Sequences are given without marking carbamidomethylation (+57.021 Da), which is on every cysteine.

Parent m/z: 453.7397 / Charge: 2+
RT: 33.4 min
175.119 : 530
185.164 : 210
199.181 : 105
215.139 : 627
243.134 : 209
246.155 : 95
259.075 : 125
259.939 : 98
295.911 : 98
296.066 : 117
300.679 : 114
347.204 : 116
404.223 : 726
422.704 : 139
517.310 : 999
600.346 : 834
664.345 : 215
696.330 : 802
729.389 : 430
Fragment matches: 175.119 y(1)+ +R; 246.155 y(2)+ +A; 347.204 y(3)+ +T; 404.223 y(4)+ +G; 517.310 y(5)+ +L; 664.345 y(6)+ +M(ox); 243.134 b(2)+ +LE; 600.346 y(6)-CH4SO+; 729.389 y(7)-CH4SO+; 215.139 a(2)+
Best candidate: LEM(ox)LGTAR, 50% / IEM(ox)LGTAR, 50%
The I/L forms fit the peaks equally well.
Neutral mass: 905.465 Da

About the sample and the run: enzyme=trypsin. Measured on Q Exactive.